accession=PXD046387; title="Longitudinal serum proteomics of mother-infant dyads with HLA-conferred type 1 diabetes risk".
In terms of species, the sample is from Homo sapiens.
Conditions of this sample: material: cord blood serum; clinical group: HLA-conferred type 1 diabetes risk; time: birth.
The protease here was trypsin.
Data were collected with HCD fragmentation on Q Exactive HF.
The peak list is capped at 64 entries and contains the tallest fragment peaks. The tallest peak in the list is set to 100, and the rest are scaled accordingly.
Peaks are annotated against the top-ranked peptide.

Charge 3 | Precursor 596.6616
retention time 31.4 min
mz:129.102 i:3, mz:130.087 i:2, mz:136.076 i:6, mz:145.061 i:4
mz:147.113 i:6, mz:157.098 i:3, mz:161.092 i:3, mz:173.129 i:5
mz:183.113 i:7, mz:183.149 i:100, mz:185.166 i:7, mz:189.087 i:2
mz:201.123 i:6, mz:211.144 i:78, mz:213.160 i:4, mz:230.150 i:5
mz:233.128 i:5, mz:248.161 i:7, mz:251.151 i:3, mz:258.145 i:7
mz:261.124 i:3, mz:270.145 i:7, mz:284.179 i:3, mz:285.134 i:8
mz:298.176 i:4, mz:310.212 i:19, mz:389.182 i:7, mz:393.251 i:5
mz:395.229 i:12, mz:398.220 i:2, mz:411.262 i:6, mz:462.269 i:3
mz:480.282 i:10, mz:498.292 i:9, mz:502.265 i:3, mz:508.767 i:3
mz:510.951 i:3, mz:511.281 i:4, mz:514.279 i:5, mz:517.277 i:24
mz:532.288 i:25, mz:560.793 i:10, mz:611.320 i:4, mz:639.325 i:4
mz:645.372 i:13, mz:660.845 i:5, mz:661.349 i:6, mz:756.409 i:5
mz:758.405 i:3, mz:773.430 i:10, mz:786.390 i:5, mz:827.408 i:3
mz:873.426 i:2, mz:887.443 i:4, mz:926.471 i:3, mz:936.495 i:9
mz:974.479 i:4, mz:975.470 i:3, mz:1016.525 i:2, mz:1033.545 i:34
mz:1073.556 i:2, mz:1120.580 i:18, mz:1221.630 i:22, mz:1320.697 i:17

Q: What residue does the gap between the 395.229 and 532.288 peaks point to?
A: Peak-to-peak difference 137.059; matches histidine (H), residue mass 137.059.

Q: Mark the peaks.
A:
147.113	y1
248.161	y2
395.229	y3
532.288	y4
645.372	y5
773.430	y6
936.495	y7
1033.545	y8
517.277	y8²⁺
1120.580	y9
560.793	y9²⁺
1221.630	y10
611.320	y10²⁺
1320.697	y11
660.845	y11²⁺
510.951	y13³⁺
145.061	b2
258.145	b3
129.102	y1-H2O
130.087	y1-NH3
514.279	y4-H2O
756.409	y6-NH3
1016.525	y8-NH3
508.767	y8-NH3²⁺
230.150	a3
161.092	TS-CO internal
173.129	VT-CO internal
183.113	VT-H2O internal
183.149	IP-CO internal
185.166	IV-CO internal
189.087	TS internal
201.123	VT internal
211.144	IP internal
213.160	IV internal
233.128	PY-CO internal
251.151	IH internal
261.124	PY internal
285.134	HF internal
310.212	PIV internal
389.182	PYQ internal
398.220	IHF internal
411.262	PIVT internal
498.292	PIVTS internal
502.265	PYQI internal
639.325	PYQIH internal
786.390	PYQIHF internal
136.076	imm Y
511.281	y13³⁺ 13C
661.349	y11²⁺ 13C

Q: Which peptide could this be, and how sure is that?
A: SGIPIVTSPYQIHFTK, firm, 99%